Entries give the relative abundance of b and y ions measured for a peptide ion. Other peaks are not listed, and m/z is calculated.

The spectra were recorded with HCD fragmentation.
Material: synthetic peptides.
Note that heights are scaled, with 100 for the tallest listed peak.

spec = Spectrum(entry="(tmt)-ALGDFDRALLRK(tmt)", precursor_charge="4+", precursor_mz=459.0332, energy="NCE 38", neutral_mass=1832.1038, data={266.692: (1, "y2²⁺"), 301.207: (29, "b1"), 323.234: (2, "y3²⁺"), 329.233: (32, "y6³⁺"), 367.575: (2, "y7³⁺"), 376.276: (22, "y1"), 379.776: (5, "y4²⁺"), 414.291: (15, "b2"), 415.295: (22, "y5²⁺"), 416.598: (100, "y8³⁺"), 454.940: (1, "y9³⁺"), 471.313: (16, "b3"), 473.947: (2, "y10³⁺"), 486.619: (4, "b11³⁺"), 502.772: (11, "b7²⁺"), 511.642: (8, "y11³⁺"), 538.290: (9, "b8²⁺"), 586.340: (58, "b4"), 594.832: (11, "b9²⁺"), 624.393: (1, "y8²⁺"), 651.374: (5, "b10²⁺"), 710.417: (2, "y10²⁺"), 733.408: (2, "b5"), 766.959: (1, "y11²⁺"), 848.435: (5, "b6")})

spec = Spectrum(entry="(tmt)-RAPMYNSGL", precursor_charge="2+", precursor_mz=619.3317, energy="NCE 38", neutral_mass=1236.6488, data={132.102: (39, "y1"), 189.123: (32, "y2"), 276.155: (14, "y3"), 343.204: (28, "b4²⁺"), 386.271: (28, "b1"), 424.736: (24, "b5²⁺"), 457.308: (17, "b2"), 481.758: (100, "b6²⁺"), 525.274: (58, "b7²⁺"), 553.784: (55, "b8²⁺"), 685.402: (24, "b4"), 781.355: (10, "y7"), 848.465: (25, "b5"), 962.508: (27, "b6")})

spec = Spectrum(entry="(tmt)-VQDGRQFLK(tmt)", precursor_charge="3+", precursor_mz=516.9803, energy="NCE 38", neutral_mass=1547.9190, data={245.184: (1, "y2²⁺"), 318.718: (2, "y3²⁺"), 329.239: (12, "b1"), 376.276: (35, "y1"), 393.227: (14, "b5²⁺"), 457.297: (8, "b2"), 489.308: (100, "y6²⁺"), 530.790: (3, "b7²⁺"), 546.822: (2, "y7²⁺"), 572.324: (58, "b3"), 587.333: (3, "b8²⁺"), 610.851: (9, "y8²⁺"), 629.346: (6, "b4"), 636.428: (14, "y3"), 764.487: (7, "y4"), 785.447: (1, "b5")})

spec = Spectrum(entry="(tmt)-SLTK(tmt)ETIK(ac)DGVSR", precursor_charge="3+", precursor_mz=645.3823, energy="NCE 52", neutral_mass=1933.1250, data={175.119: (74, "y1"), 262.151: (15, "y2"), 317.202: (52, "b1"), 361.219: (3, "y3"), 418.241: (100, "y4"), 430.286: (20, "b2"), 444.800: (6, "b4²⁺"), 509.321: (14, "b5²⁺"), 531.334: (11, "b3"), 533.268: (5, "y5"), 559.845: (8, "b6²⁺"), 616.387: (1, "b7²⁺"), 701.440: (2, "b8²⁺"), 703.373: (4, "y6"), 758.953: (1, "b9²⁺"), 816.457: (3, "y7"), 917.505: (4, "y8")})

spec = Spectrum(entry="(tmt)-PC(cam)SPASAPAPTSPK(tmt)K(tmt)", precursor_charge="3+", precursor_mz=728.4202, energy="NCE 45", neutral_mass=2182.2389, data={376.276: (64, "y1"), 415.797: (14, "y3²⁺"), 459.313: (16, "y4²⁺"), 487.254: (49, "b2"), 558.363: (37, "y6²⁺"), 574.286: (100, "b3"), 733.534: (8, "y2"), 742.376: (42, "b5"), 829.408: (80, "b6"), 830.586: (50, "y3"), 900.445: (52, "b7"), 917.618: (22, "y4"), 997.497: (7, "b8"), 1018.666: (11, "y5"), 1068.535: (8, "b9"), 1115.719: (33, "y6"), 1186.756: (9, "y7"), 1283.809: (9, "y8")})

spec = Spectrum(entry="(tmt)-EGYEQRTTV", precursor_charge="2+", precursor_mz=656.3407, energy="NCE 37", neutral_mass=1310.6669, data={118.086: (5, "y1"), 219.134: (30, "y2"), 320.182: (4, "y3"), 359.213: (57, "b1"), 416.234: (26, "b2"), 476.283: (7, "y4"), 496.754: (60, "b6²⁺"), 547.277: (14, "b7²⁺"), 579.298: (72, "b3"), 597.801: (24, "b8²⁺"), 604.341: (87, "y5"), 708.340: (100, "b4"), 733.384: (6, "y6"), 836.399: (27, "b5"), 896.447: (5, "y7"), 953.469: (37, "y8")})

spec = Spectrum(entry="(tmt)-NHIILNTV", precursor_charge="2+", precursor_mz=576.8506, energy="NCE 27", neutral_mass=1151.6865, data={219.134: (22, "y2"), 333.177: (16, "y3"), 354.224: (66, "b4²⁺"), 410.766: (55, "b5²⁺"), 446.261: (9, "y4"), 467.787: (100, "b6²⁺"), 481.272: (23, "b2"), 518.311: (77, "b7²⁺"), 559.345: (9, "y5"), 594.356: (44, "b3"), 707.440: (76, "b4"), 820.524: (51, "b5"), 934.567: (16, "b6")})

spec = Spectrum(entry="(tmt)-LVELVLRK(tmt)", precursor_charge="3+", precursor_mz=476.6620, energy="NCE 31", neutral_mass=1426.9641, data={266.692: (2, "y2²⁺"), 323.234: (3, "y3²⁺"), 343.254: (11, "b1"), 372.768: (3, "y4²⁺"), 376.276: (35, "y1"), 429.310: (100, "y5²⁺"), 442.323: (11, "b2"), 493.832: (7, "y6²⁺"), 526.855: (15, "b7²⁺"), 532.377: (1, "y2"), 543.366: (34, "y7²⁺"), 571.365: (75, "b3"), 645.461: (2, "y3"), 684.449: (57, "b4"), 744.529: (1, "y4"), 783.518: (31, "b5"), 896.602: (5, "b6"), 986.656: (2, "y6"), 1085.724: (1, "y7")})